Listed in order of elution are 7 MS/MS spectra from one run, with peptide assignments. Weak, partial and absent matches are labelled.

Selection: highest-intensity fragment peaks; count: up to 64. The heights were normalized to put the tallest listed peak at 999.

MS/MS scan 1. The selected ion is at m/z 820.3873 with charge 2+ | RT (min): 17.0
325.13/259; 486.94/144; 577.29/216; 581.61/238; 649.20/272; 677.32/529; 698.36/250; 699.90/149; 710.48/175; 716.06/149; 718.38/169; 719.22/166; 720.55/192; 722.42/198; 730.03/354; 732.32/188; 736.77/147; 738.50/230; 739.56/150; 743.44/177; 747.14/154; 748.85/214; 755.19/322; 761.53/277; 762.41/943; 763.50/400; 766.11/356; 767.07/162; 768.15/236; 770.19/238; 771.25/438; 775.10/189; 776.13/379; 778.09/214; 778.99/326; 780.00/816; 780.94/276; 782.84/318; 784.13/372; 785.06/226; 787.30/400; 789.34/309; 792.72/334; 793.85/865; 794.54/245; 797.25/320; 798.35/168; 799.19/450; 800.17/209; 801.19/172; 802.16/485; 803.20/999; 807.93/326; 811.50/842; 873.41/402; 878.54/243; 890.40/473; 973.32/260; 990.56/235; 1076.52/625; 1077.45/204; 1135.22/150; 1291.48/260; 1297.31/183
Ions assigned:
* 577.29 = y5
* 762.41 = y7 +GQ
* 890.40 = y8 +Q
* 1076.52 = y10 +SV
* 1291.48 = y12 +SQ
* 710.48 = y13^2 +Q
* 878.54 = b8
* 732.32 = b7-H2O
* 811.50 = parent-H2O^2
* 763.50 = y7 M+1
* 1077.45 = y10 M+1
Possible identities:
1. YGQSQSVQGQSQSQK (99%)

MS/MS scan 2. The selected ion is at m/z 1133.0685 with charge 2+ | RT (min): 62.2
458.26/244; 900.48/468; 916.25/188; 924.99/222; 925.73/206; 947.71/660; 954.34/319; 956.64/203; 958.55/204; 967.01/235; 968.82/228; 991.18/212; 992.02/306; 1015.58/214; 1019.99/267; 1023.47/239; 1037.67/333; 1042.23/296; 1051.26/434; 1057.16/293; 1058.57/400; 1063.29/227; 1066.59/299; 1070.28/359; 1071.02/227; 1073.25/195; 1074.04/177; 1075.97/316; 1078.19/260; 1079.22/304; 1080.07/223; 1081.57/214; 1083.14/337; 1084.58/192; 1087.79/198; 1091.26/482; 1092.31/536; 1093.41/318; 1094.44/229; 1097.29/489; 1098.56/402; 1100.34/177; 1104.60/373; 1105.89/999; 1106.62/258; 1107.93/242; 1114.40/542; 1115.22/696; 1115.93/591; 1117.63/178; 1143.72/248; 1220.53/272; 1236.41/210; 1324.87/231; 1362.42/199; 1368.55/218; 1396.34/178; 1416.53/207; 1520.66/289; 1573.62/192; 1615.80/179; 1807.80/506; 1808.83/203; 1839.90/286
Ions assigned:
* 458.26 = y4
* 900.48 = y8
* 1015.58 = y9 +D
* 1520.66 = y13
* 1839.90 = y16 +ATF
* 1807.80 = b16
* 956.64 = b9-NH3
* 1808.83 = b16 M+1
Possible identities:
1. AQLLATFNNYNDTFGHPITK (90%)

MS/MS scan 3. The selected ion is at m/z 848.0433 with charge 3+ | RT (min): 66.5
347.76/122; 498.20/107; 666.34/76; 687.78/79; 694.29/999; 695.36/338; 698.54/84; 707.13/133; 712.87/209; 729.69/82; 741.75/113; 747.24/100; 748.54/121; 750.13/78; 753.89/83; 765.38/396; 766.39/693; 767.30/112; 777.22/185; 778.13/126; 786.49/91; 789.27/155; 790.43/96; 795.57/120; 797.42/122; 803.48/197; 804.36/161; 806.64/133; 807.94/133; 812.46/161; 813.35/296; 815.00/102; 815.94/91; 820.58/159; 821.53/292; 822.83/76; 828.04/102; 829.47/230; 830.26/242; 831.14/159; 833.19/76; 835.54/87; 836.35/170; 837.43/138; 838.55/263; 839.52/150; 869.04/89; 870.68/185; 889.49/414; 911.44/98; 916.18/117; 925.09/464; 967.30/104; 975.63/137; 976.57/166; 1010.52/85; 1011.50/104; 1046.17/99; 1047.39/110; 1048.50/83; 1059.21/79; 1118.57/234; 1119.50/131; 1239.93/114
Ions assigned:
* 498.20 = y3 +C[Carbamidomethyl]YR
* 694.29 = y5 +PV
* 347.76 = y5^2
* 765.38 = y6 +A
* 836.35 = y7 +A
* 712.87 = y12^2
* 748.54 = y13^2 +A
* 870.68 = y15^2 +PF
* 803.48 = b7
* 1047.39 = b9 +PF
* 1118.57 = b10 +A
* 789.27 = b14^2
* 889.49 = b16^2 +EA
* 925.09 = b17^2 +A
* 695.36 = y5 M+1
* 1048.50 = b9 M+1
* 1119.50 = b10 M+1
Possible identities:
1. VTFDEPNPFASENEEAAPVC[Carbamidomethyl]YR (90%)

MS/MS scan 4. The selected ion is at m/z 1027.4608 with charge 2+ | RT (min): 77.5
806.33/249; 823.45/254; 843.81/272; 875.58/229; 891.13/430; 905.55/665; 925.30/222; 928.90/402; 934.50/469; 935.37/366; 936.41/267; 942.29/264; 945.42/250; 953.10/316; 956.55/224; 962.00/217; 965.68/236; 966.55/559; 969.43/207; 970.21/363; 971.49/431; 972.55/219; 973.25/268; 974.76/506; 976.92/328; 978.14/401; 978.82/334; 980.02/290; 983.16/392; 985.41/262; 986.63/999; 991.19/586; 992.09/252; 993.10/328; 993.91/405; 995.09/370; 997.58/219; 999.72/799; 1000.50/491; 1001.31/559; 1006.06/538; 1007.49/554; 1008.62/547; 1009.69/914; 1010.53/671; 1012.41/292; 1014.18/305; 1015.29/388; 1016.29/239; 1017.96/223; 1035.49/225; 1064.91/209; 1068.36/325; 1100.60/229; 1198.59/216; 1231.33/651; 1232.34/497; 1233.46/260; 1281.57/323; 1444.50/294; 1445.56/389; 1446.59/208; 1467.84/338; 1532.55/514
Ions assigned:
* 1068.36 = y9
* 1231.33 = y10 +Y
* 1444.50 = y12 +NV
* 823.45 = b6
* 986.63 = b7 +Y
* 806.33 = b6-NH3
* 969.43 = b7-NH3
* 1232.34 = y10 M+1
Possible identities:
1. YWIFNVYSETDDIC[Carbamidomethyl]TK (60%)

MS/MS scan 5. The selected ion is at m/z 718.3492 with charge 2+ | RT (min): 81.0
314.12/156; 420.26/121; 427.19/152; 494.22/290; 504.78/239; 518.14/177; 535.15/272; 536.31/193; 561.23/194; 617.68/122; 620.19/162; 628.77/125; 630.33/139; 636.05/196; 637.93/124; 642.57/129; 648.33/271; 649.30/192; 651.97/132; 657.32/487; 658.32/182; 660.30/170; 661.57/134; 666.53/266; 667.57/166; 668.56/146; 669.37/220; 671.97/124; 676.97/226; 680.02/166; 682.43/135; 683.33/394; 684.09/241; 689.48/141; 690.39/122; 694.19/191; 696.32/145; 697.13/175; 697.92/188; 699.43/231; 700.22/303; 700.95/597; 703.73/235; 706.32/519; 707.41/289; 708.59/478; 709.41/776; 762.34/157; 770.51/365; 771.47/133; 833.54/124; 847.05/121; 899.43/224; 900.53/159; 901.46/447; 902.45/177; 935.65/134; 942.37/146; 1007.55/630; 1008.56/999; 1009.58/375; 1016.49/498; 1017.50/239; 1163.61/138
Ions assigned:
* 494.22 = y4
* 657.32 = y5 +Y
* 770.51 = y6 +I
* 901.46 = y7 +M
* 1016.49 = y8 +D
* 1163.61 = y9 +F
* 420.26 = b4
* 535.15 = b5 +D
* 942.37 = b8 +MIY
* 518.14 = b5-NH3
* 762.34 = b7-NH3
* 709.41 = parent-H2O^2
* 658.32 = y5 M+1
* 771.47 = y6 M+1
* 902.45 = y7 M+1
* 1017.50 = y8 M+1
Possible identities:
1. TGNFDMIYSFLK (99%)

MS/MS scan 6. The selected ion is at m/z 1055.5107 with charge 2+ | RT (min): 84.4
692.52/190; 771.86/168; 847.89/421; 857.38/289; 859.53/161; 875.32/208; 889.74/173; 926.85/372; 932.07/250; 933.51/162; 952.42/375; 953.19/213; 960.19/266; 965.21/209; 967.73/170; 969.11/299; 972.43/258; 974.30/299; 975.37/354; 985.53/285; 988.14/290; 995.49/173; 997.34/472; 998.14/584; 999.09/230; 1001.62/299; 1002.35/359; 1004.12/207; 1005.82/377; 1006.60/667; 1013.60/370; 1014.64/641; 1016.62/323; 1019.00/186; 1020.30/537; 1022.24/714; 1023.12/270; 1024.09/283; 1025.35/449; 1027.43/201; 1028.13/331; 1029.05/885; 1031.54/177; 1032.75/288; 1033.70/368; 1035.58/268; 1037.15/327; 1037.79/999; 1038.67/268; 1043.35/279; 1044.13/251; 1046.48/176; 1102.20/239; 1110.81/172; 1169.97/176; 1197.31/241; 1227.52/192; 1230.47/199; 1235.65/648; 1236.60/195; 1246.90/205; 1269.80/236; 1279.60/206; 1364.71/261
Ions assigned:
* 692.52 = y6
* 952.42 = y8 +FL
* 1235.65 = y10 +WP
* 1364.71 = y11 +E
* 1020.30 = y18^2
* 875.32 = b9
* 1031.54 = y9-H2O
* 857.38 = b9-H2O
* 1043.35 = b10-H2O
* 1046.48 = parent-H2O^2
* 1236.60 = y10 M+1
Possible identities:
1. AATADSTQEWPFLMEALTK (90%)

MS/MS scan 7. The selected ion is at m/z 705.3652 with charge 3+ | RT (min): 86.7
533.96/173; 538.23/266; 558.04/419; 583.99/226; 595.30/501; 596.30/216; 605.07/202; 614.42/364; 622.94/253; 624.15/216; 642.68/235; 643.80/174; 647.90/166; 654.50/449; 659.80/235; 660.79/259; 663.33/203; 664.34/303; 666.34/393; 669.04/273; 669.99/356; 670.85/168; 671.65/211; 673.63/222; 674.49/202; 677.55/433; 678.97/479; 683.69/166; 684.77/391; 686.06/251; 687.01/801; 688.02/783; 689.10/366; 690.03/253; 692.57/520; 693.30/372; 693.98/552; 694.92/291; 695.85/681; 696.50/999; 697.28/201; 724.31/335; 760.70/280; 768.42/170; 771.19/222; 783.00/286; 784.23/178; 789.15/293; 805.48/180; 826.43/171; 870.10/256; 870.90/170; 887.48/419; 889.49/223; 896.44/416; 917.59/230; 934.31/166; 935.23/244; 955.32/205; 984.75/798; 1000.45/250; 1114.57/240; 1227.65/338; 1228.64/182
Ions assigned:
* 538.23 = y4
* 595.30 = y5 +G
* 724.31 = y6 +E
* 887.48 = y7 +Y
* 1000.45 = y8 +L
* 768.42 = b9
* 896.44 = b11 +GA
* 1114.57 = b13 +FA
* 558.04 = b13^2
* 1227.65 = b14 +L
* 614.42 = b14^2
* 695.85 = b15^2 +Y
* 789.15 = b17^2 +EG
* 935.23 = b19^2 +YE
* 984.75 = b20^2 +V
* 687.01 = b15-H2O^2
* 596.30 = y5 M+1
* 1228.64 = b14 M+1
Possible identities:
1. VGEVGALAAGAFALYEGYEVK (90%)

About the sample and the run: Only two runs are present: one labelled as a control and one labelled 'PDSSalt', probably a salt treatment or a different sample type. enzyme=trypsin. The data were collected using CID fragmentation. The fragment scans are low resolution (about ±0.5 m/z).